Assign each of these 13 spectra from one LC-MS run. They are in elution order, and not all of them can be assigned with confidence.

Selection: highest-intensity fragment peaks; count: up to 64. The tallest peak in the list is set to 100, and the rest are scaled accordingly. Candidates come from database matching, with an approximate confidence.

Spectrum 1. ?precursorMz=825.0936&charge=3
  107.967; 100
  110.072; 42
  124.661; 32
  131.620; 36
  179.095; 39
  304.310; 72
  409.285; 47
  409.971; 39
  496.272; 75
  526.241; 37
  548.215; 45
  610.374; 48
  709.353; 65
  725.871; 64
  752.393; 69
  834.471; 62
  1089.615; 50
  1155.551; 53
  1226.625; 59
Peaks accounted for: no assignments
Putative peptide: none found
Neutral mass: 2472.259 Da

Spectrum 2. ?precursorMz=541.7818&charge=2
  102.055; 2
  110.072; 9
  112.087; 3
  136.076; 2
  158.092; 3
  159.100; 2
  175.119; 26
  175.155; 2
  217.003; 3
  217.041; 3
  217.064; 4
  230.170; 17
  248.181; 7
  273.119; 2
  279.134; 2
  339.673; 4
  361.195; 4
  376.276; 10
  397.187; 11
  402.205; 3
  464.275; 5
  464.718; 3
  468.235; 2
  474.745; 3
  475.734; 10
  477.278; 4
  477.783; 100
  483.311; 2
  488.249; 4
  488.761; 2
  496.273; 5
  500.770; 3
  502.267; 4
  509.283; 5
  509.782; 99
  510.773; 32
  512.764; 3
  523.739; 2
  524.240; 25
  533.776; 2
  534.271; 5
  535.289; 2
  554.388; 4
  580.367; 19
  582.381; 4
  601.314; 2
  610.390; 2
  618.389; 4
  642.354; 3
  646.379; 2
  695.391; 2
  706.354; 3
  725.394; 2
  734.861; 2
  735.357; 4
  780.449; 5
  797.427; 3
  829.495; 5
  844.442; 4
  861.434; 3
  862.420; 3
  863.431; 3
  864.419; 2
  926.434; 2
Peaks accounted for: 175.12 is y1+ | 706.35 is y6+ | 646.38 is b4+ | 158.09 is y1-NH3+ | 273.12 is y2-NH3+ | 642.35 is y6-CH4SO+ | 483.31 is b3-CH4SO+ | 582.38 is b4-CH4SO+ | 844.44 is b6-CH4SO+ | 618.39 is a4+ | 509.78 is prec-CH4SO++ | 112.09 is immonium R-NH3 | 230.17 is whole tag
Putative peptide: [+229.1629]-M[+15.9949]GLVM[+15.9949]DR
Certainty: very likely
Matched intensity: 33%
Cleavages seen: 3 of 6
Neutral mass: 1081.549 Da

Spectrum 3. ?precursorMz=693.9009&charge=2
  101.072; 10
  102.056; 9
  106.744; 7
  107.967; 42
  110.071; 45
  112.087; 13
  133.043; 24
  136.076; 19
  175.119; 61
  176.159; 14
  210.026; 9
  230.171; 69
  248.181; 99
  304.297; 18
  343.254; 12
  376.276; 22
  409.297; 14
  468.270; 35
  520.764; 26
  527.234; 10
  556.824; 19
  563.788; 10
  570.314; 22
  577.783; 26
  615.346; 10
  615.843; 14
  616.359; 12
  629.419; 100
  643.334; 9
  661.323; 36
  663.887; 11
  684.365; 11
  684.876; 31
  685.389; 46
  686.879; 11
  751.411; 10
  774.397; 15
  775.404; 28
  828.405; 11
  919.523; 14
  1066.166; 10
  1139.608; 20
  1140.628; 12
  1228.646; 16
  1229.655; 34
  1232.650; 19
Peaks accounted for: no assignments
Putative peptide: none found
Neutral mass: 1385.787 Da

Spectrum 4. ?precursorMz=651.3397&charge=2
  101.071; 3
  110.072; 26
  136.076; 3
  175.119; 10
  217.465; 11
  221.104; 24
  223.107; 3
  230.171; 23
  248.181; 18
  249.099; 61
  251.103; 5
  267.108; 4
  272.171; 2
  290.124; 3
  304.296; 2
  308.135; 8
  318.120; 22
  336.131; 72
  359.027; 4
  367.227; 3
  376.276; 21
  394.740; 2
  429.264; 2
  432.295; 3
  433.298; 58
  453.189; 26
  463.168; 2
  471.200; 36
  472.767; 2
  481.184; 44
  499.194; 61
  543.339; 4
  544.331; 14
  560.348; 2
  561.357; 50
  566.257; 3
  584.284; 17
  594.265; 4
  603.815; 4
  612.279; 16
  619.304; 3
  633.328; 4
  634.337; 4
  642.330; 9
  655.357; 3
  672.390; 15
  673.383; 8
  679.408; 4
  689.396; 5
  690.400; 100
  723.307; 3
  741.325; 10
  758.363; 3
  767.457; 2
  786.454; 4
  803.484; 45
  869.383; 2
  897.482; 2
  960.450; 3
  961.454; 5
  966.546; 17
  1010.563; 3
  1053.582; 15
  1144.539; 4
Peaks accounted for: no assignments
Putative peptide: none found
Neutral mass: 1300.665 Da

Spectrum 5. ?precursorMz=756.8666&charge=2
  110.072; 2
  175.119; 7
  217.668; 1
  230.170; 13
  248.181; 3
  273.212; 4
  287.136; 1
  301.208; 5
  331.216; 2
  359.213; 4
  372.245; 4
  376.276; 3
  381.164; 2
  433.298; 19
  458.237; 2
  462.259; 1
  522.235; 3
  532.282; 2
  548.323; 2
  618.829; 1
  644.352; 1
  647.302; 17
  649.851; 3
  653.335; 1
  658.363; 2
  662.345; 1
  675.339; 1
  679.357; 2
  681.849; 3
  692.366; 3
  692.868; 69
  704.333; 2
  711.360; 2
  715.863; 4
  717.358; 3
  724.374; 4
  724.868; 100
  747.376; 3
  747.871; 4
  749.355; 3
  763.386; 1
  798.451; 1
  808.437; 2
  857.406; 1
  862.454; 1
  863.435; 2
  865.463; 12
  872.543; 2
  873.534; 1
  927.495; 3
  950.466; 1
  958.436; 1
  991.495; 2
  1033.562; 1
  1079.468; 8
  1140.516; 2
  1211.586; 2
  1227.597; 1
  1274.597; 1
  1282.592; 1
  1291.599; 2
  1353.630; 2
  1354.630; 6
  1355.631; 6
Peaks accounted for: 175.12 is y1+ | 522.24 is y4+ | 863.44 is y7+ | 950.47 is y8+ | 359.21 is b1+ | 763.39 is b5+ | 862.45 is b6+ | 991.50 is b7+ | 287.14 is y2-NH3+ | 458.24 is y4-CH4SO+ | 798.45 is b6-CH4SO+ | 927.50 is b7-CH4SO+ | 331.22 is a1+ | 724.87 is prec-CH4SO++ | 230.17 is whole tag
Putative peptide: [+229.1629]-EGM[+15.9949]SIVEAM[+15.9949]ER
Certainty: very likely
Matched intensity: 38%
Cleavages seen: 7 of 10
Neutral mass: 1511.719 Da

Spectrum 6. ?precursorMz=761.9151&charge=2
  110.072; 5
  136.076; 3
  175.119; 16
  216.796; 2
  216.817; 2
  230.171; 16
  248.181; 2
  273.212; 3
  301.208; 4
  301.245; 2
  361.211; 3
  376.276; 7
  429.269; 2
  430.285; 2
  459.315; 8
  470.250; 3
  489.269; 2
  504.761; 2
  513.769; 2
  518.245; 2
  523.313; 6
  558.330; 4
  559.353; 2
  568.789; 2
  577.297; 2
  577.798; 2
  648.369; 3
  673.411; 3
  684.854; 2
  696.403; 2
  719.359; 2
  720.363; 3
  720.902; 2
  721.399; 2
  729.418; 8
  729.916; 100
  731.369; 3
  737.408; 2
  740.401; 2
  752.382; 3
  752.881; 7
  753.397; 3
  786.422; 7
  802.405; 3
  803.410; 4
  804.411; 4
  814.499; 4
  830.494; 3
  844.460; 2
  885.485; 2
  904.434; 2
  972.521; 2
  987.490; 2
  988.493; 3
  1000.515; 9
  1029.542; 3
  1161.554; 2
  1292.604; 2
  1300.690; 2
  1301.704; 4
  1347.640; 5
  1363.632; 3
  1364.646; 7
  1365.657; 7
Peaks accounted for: 376.28 is y1+ | 523.31 is y2+ | 737.41 is y4+ | 301.21 is b1+ | 429.27 is b2+ | 786.42 is b5+ | 885.49 is b6+ | 1000.52 is b7+ | 459.32 is y2-CH4SO+ | 673.41 is y4-CH4SO+ | 273.21 is a1+ | 972.52 is a7+ | 729.92 is prec-CH4SO++ | 753.40 is prec-NH3++ | 230.17 is whole tag
Putative peptide: [+229.1629]-AQELDVDM[+15.9949]K[+229.1629]
Certainty: very likely
Matched intensity: 53%
Cleavages seen: 6 of 8
Neutral mass: 1521.816 Da

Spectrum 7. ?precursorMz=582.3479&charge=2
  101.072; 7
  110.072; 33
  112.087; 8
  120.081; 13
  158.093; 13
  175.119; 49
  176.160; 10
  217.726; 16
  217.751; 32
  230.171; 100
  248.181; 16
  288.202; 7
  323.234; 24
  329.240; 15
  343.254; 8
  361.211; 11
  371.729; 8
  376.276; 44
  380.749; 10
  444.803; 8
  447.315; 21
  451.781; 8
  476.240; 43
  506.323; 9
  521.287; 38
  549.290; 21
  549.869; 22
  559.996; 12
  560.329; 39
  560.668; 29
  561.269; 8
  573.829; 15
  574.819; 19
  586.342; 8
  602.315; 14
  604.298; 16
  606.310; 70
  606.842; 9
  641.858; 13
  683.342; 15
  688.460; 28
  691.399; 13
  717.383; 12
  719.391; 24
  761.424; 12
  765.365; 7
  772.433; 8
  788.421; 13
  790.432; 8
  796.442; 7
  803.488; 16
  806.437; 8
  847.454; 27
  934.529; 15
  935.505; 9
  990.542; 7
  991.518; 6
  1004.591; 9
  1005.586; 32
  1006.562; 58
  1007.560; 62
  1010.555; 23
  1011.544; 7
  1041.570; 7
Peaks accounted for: 376.28 is y1+ | 447.32 is y2+ | 688.46 is y5+ | 803.49 is y6+ | 361.21 is b1+ | 476.24 is b2+ | 604.30 is b4+ | 717.38 is b5+ | 788.42 is b6+ | 230.17 is whole tag
Putative peptide: [+229.1629]-MDGALAK[+229.1629]
Certainty: very likely
Matched intensity: 24%
Cleavages seen: 5 of 6
Neutral mass: 1162.681 Da

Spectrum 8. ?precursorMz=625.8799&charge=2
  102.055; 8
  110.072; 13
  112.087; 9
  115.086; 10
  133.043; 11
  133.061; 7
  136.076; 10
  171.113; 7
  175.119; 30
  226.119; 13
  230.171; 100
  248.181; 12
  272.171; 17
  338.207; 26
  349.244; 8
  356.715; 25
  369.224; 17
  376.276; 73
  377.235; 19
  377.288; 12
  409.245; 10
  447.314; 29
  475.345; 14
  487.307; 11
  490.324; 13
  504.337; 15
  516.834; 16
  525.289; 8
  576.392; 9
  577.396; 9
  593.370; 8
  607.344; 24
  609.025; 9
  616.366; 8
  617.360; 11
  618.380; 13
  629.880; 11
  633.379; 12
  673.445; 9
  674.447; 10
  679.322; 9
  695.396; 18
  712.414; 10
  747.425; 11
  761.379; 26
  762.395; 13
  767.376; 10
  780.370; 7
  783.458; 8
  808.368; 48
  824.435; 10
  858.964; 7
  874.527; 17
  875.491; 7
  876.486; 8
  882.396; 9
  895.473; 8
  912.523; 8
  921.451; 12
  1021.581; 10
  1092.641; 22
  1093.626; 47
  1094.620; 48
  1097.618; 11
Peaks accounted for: no assignments
Putative peptide: unassigned
Neutral mass: 1249.745 Da
Several fragments fit a peptide of similar m/z: [+229.1629]-DNYGELADC[+57.0215]C[+57.0215]AK[+229.1629], 3+, precursor 625.30. Ions: 376.28 is y1+ | 447.31 is y2+ | 607.34 is y3+ | 679.32 is b4+ | 767.38 is y4+ | 808.37 is b5+ | 882.40 is y5+ | 921.45 is b6+

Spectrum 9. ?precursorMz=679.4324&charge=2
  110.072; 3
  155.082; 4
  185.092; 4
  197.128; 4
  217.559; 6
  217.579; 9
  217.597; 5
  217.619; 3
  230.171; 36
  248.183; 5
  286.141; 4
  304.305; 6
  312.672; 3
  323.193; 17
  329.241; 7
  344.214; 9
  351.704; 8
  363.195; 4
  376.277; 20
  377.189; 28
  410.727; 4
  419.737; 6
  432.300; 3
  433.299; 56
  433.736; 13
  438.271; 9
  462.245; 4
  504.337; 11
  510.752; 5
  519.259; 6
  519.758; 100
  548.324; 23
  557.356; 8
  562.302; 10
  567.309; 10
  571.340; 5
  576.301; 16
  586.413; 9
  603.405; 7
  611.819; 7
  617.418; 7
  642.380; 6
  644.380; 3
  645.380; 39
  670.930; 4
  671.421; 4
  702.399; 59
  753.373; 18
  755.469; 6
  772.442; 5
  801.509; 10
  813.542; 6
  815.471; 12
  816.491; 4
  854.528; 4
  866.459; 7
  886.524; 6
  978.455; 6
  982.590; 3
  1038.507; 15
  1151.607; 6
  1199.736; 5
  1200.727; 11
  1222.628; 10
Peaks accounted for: 376.28 is y1+ | 504.34 is y2+ | 603.41 is y3+ | 344.21 is b1+ | 571.34 is b3+ | 642.38 is b4+ | 755.47 is b5+ | 854.53 is b6+ | 982.59 is b7+ | 670.93 is prec-NH3++ | 230.17 is whole tag
Putative peptide: [+229.1629]-NLNAIVQK[+229.1629]
Certainty: likely
Neutral mass: 1356.850 Da
Another precursor seems to contribute: [+229.1629]-VLDSGAPIK[+229.1629], 2+, precursor 679.43. Ions: 557.36 is b3+ | 586.41 is y3+ | 644.38 is b4+ | 772.44 is b6+ | 801.51 is y6+

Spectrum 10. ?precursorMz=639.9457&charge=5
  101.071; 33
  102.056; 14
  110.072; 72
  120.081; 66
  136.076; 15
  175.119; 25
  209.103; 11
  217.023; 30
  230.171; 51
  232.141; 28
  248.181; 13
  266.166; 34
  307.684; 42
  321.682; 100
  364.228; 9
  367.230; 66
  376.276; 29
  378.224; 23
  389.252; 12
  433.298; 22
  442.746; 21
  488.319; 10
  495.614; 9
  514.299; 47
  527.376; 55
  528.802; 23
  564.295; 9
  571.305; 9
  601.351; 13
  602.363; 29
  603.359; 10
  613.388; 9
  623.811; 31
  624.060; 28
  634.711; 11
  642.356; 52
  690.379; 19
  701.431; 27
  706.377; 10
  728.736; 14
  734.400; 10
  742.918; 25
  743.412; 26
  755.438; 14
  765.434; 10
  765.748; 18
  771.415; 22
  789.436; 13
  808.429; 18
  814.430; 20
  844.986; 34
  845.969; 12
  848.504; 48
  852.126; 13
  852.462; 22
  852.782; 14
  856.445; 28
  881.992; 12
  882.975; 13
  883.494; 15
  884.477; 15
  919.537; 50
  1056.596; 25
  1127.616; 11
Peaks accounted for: 175.12 is y1+ | 389.25 is y3+ | 488.32 is y4+ | 602.36 is y5+ | 701.43 is y6+ | 848.50 is y7+ | 919.54 is y8+ | 1056.60 is y9+ | 528.80 is y9++ | 856.45 is y15++ | 690.38 is y16+++ | 771.42 is y18+++ | 814.43 is y19+++ | 852.13 is y20+++ | 367.23 is b1+ | 514.30 is b2+ | 642.36 is b3+ | 321.68 is b3++ | 755.44 is b4+ | 378.22 is b4++ | 884.48 is b5+ | 442.75 is b5++ | 742.92 is b8++ | 495.61 is b8+++ | 734.40 is b8-NH3++ | 209.10 is internal AH | 601.35 is internal QDK[+229.1629] | 101.07 is immonium Q | 102.06 is immonium E | 110.07 is immonium H | 120.08 is immonium F | 230.17 is whole tag | 852.46 is y20+++ M+1
Putative peptide: [+229.1629]-HFQLEQDK[+229.1629]PEEQTAHAFVNVLTR
Certainty: near certain
Matched intensity: 63%
Cleavages seen: 15 of 22
Neutral mass: 3194.692 Da

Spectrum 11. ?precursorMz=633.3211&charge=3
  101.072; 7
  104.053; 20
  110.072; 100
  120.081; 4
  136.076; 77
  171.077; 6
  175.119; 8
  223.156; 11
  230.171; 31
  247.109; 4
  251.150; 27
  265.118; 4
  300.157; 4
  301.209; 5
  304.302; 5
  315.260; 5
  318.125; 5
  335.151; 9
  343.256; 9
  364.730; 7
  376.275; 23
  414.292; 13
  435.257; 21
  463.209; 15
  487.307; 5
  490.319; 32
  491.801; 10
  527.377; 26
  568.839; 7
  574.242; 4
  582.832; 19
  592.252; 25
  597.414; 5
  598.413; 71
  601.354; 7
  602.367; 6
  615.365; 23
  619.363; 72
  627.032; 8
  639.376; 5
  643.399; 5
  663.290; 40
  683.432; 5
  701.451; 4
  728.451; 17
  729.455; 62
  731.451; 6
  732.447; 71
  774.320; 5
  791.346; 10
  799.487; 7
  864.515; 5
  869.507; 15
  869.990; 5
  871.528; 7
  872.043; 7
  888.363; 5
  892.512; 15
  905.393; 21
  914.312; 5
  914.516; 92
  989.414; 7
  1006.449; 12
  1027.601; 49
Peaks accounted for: 175.12 is y1+ | 335.15 is y2+ | 463.21 is y3+ | 592.25 is y4+ | 663.29 is y5+ | 791.35 is y6+ | 905.39 is y7+ | 1006.45 is y8+ | 301.21 is b1+ | 414.29 is b2+ | 527.38 is b3+ | 598.41 is b4+ | 729.46 is b5+ | 892.51 is b6+ | 318.13 is y2-NH3+ | 574.24 is y4-H2O+ | 774.32 is y6-NH3+ | 888.36 is y7-NH3+ | 989.41 is y8-NH3+ | 101.07 is immonium Q | 104.05 is immonium M | 136.08 is immonium Y | 230.17 is whole tag
Putative peptide: [+229.1629]-ALLAMYTNQAEQC[+57.0215]R
Certainty: near certain
Matched intensity: 40%
Cleavages seen: 13 of 13
Neutral mass: 1896.941 Da
Another precursor seems to contribute: [+229.1629]-LGSQLADLHLENK[+229.1629], 3+, precursor 632.71. Ions: 376.28 is y1+ | 487.31 is b3+ | 490.32 is y2+ | 615.37 is b4+ | 619.36 is y3+ | 728.45 is b5+ | 732.45 is y4+ | 799.49 is b6+ | 869.51 is y5+ | 914.52 is b7+ | 1027.60 is b8+

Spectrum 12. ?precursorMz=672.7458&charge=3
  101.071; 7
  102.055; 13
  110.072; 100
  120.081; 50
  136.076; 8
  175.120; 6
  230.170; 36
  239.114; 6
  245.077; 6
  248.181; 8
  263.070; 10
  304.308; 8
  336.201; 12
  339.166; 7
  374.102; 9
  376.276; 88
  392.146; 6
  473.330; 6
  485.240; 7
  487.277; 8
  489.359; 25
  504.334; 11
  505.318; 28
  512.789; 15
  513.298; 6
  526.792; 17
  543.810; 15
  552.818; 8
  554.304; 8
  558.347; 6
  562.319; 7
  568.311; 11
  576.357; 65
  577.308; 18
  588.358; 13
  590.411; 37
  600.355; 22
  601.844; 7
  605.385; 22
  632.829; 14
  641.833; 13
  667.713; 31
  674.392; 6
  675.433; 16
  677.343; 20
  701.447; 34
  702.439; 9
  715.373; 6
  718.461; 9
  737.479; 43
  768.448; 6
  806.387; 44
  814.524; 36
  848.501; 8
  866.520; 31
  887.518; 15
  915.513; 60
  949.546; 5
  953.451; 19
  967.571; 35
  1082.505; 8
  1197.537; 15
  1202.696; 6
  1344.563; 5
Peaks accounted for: 376.28 is y1+ | 504.33 is y2+ | 605.39 is y3+ | 718.46 is y4+ | 1202.70 is y9+ | 601.84 is y9++ | 588.36 is b4+ | 701.45 is b5+ | 814.52 is b6+ | 101.07 is immonium Q | 230.17 is whole tag
Putative peptide: [+229.1629]-TGTVLIPGTTQLTQK[+229.1629]
Certainty: likely
Neutral mass: 2015.216 Da
Another precursor seems to contribute: [+229.1629]-FNADEFEDM[+15.9949]VAEK[+229.1629], 3+, precursor 673.66. Ions: 505.32 is y2+ | 562.32 is b3+ | 576.36 is y3+ | 677.34 is b4+ | 806.39 is b5+ | 953.45 is b6+ | 1082.51 is b7+ | 1344.56 is b9+

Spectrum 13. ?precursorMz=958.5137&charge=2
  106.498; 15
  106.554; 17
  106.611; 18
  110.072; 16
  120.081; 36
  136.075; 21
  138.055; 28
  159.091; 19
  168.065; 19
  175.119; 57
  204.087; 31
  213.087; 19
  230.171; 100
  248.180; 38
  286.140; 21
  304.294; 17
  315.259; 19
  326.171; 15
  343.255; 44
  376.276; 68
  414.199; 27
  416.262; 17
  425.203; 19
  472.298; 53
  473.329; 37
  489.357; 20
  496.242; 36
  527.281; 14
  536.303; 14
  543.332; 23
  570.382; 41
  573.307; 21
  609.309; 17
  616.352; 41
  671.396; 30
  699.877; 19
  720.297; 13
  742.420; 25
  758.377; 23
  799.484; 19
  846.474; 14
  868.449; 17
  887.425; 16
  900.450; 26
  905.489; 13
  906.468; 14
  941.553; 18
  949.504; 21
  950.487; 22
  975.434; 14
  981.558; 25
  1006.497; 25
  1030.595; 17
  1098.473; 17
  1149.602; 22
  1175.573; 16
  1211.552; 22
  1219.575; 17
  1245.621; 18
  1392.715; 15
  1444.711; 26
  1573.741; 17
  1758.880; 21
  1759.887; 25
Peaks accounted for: 175.12 is y1+ | 1245.62 is y11+ | 1444.71 is y13+ | 1573.74 is y14+ | 343.26 is b1+ | 472.30 is b2+ | 543.33 is b3+ | 671.40 is b4+ | 742.42 is b5+ | 905.49 is b6+ | 315.26 is a1+ | 949.50 is prec-H2O++ | 136.08 is immonium Y | 230.17 is whole tag
Putative peptide: [+229.1629]-LEAQAYTAYLSGMLR
Certainty: near certain
Matched intensity: 29%
Cleavages seen: 7 of 14
Neutral mass: 1915.013 Da

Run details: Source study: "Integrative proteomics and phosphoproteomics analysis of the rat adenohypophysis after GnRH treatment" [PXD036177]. The sample comes from Rattus norvegicus. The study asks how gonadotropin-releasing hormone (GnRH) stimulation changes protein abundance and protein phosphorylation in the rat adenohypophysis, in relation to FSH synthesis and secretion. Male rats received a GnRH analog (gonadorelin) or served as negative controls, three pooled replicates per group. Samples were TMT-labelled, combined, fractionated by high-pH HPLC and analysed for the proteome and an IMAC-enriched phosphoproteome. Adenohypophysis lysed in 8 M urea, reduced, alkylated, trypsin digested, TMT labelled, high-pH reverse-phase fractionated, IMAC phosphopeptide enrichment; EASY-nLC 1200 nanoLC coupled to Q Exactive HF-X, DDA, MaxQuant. Sample details: material: adenohypophysis; multiplexed conditions: negative control and GnRH (gonadorelin) treated. Proteolysis: trypsin. The data were collected using HCD fragmentation.